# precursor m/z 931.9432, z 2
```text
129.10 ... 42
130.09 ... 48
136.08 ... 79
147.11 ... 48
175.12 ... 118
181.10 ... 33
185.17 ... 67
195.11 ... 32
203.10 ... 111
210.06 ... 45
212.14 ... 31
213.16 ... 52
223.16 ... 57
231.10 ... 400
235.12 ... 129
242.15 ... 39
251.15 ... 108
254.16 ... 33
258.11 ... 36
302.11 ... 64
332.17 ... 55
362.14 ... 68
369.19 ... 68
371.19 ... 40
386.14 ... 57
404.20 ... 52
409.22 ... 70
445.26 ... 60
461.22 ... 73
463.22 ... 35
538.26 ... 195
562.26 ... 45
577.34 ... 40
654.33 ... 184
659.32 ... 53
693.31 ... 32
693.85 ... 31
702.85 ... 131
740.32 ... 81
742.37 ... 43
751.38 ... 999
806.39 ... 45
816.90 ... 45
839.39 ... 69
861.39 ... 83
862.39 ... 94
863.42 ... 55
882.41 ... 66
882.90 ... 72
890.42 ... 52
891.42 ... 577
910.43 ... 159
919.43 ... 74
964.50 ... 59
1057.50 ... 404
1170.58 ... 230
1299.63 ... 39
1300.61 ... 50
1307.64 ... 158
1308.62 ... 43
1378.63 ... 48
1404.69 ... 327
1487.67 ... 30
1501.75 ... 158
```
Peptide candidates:
1. TEMPPHLFAVSDEAYR (99%)
Chemical formula: C83H123N21O26S; Theoretical neutral mass: 1861.8669 Da; Precursor mass error: +2.7 ppm; Explained intensity: 67%; Bonds covered: 12 of 15; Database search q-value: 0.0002; Neutral mass: 1861.872 Da; Residues whose order the peaks leave open: T1-E2, S11-D12, A14-Y15
Fragment ions: 175.12 -> y1; 409.22 -> y3; 538.26 -> y4; 740.32 -> y6; 839.39 -> y7; 910.43 -> y8; 1057.50 -> y9; 1170.58 -> y10; 1307.64 -> y11; 654.33 -> y11²⁺; 1404.69 -> y12; 702.85 -> y12²⁺; 1501.75 -> y13; 751.38 -> y13²⁺; 816.90 -> y14²⁺; 231.10 -> b2; 362.14 -> b3; 693.31 -> b6; 806.39 -> b7; 693.85 -> y12-H2O²⁺; 742.37 -> y13-H2O²⁺; 203.10 -> a2; 195.11 -> internal PP; 223.16 -> internal HL-CO; 235.12 -> internal PH; 251.15 -> internal HL; 332.17 -> internal PPH; 445.26 -> internal PPHL; 463.22 -> internal MPPH; 136.08 -> Imm-Y

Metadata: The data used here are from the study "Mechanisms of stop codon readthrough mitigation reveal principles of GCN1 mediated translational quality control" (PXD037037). Organisms in this study: Caenorhabditis elegans and Homo sapiens. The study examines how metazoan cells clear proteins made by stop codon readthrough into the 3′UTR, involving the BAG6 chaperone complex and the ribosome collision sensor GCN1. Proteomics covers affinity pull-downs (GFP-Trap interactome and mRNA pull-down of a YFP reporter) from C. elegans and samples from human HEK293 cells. Proteolytic enzyme: trypsin. Which instrument and fragmentation? Q Exactive HF and HCD.